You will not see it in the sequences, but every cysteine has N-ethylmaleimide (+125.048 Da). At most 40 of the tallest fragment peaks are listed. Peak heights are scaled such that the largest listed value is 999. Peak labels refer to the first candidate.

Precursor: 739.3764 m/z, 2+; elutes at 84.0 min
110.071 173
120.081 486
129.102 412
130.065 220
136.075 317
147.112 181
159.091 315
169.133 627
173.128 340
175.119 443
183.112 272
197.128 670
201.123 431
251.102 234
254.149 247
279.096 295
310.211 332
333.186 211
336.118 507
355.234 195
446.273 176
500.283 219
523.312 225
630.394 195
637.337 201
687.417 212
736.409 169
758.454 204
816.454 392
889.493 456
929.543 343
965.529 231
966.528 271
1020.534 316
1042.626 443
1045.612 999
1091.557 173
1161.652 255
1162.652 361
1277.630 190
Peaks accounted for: y1 +R 175.119; y3 +GT 333.186; y4 +L 446.273; y6 +AL 630.394; y7 +Q 758.454; y8 +M 889.493; y9 +M 1020.534; y10 +A 1091.557; y12 +AD 1277.630; b2 +IS 201.123; b2-H2O 183.112; b3-H2O 254.149; a2 173.128; ALLG internal 355.234
Suggested sequence: ISADAMMQALLGTR, probability 99%
PTMs: none | Monoisotopic mass: 1476.7429 Da | Precursor mass error: -3.1 ppm | Backbone bonds with an ion: 9 of 13 | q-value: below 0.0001 | Source protein: Troponin I, cardiac muscle (Tnni3, P23693) | Position in protein: 150-163 | Species: Rattus norvegicus | Residues whose order the peaks leave open: I1-S2, A3-D4, A9-L10, G12-T13
Probable co-eluting peptide: DYGVLLESAGIALR, 2+, precursor 738.91. Ions: b2 279.096; b3 336.118; y7 687.417; y8 816.454; y9 929.543; y10 1042.626

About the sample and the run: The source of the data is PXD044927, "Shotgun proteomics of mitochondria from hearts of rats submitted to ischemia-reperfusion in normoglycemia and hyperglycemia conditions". Species: Rattus norvegicus. Study of how hyperglycemia affects heart sensitivity to ischemia-reperfusion. Isolated rat hearts were perfused ex vivo with normoglycemic or hyperglycemic Krebs-Henseleit buffer and submitted to ischemia-reperfusion, and cardiac mitochondria were analysed by label-free shotgun proteomics. Experimental condition: material: cardiac mitochondria; treatment: ex vivo ischemia-reperfusion; medium: hyperglycemic Krebs-Henseleit buffer. The proteins underwent trypsin digestion. MS used: Q Exactive HF.